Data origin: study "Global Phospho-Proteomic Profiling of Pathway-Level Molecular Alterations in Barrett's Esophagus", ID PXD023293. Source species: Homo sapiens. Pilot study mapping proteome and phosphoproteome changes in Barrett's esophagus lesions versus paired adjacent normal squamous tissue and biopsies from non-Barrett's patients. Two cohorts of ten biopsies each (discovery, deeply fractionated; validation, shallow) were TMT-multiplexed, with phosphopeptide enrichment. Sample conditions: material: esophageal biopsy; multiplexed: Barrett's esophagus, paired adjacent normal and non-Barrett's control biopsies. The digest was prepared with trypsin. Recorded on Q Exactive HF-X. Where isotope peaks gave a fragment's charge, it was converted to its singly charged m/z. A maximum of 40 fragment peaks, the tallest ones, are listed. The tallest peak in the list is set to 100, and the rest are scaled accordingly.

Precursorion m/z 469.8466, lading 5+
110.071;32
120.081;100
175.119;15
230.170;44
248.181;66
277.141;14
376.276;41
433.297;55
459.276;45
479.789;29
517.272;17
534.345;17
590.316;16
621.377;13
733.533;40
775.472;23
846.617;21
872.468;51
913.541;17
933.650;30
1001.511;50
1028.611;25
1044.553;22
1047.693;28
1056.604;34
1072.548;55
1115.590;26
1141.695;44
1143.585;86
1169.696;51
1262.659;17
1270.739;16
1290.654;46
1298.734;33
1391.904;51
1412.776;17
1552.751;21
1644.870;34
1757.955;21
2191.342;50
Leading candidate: [+229.1629]-HRHPDEAAFFDTASTGK[+229.1629]
Probability: 99%
Mods: a TMT 6/10/11-plex tag on the N-terminus and a TMT 6/10/11-plex tag on K17 | Precursor error: +0.0 ppm | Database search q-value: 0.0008 | Protein match: Fibrinogen alpha chain (FGA, P02671) | Protein positions: 511-527 | Taxon: Homo sapiens | Neutral mass: 2344.197 Da | Stretches of unproven order: H1-D5, F10-D11, T12-A13
Fragment assignments:
m/z 110.07: Imm-H
m/z 120.08: Imm-F
m/z 230.17: tag ion
m/z 376.28: y1
m/z 433.30: y2
m/z 534.35: y3
m/z 621.38: y4
m/z 872.47: b5
m/z 1001.51: b6
m/z 1044.55: a7
m/z 1072.55: b7
m/z 1115.59: a8
m/z 1143.59: b8
m/z 1262.66: a9
m/z 1290.65: b9
m/z 1552.75: b11